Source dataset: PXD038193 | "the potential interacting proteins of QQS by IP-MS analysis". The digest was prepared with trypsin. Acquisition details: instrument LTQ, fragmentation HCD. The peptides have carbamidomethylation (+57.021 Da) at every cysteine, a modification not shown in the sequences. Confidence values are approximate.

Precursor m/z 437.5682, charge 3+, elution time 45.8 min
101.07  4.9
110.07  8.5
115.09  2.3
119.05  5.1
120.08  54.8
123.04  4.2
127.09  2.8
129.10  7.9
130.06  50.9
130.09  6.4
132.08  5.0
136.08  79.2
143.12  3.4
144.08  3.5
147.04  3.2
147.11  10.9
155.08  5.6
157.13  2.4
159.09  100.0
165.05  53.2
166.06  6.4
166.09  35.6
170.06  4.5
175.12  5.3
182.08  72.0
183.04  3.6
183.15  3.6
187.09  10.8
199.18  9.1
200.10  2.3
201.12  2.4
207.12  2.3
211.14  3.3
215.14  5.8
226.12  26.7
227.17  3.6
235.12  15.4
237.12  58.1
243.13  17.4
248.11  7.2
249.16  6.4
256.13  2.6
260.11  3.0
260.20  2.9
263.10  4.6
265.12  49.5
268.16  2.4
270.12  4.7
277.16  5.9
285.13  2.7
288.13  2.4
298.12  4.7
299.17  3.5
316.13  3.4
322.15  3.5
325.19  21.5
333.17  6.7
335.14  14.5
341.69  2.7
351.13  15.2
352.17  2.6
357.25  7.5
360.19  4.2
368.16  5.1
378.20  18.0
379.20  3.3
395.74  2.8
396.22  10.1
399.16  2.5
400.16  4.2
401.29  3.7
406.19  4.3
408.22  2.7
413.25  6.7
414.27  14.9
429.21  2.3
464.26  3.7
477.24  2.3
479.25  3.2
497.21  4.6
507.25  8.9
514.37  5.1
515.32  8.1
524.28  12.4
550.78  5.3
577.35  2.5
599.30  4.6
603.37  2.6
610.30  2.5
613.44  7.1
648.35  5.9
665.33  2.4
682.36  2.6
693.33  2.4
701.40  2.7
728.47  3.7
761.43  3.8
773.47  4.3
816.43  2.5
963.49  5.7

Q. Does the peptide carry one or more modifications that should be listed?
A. None to report.

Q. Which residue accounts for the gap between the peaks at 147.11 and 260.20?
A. Spacing 113.09 -> leucine or isoleucine (L/I), residue mass 113.08.

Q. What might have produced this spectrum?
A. LPHFDWTGPLK
Confidence in the match: confident

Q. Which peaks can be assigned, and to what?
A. {"110.07": "immonium H", "120.08": "immonium F", "129.10": "y1-H2O", "130.09": "y1-NH3", "147.11": "y1", "159.09": "immonium W", "183.15": "a2", "211.14": "b2", "249.16": "y5-H2O^2", "256.13": "TGP internal", "260.20": "y2", "268.16": "GPL internal", "357.25": "y3", "400.16": "HFD internal", "414.27": "y4", "497.21": "PHFD internal", "515.32": "y5", "550.78": "y9^2", "599.30": "y10^2", "610.30": "b5", "701.40": "y6", "816.43": "y7", "963.49": "y8"}
Likely interfering peptide: FDVILLR [z=2] - y1 175.12, b2 263.10, y3 401.29, y4 514.37, y5 613.44, y6 728.47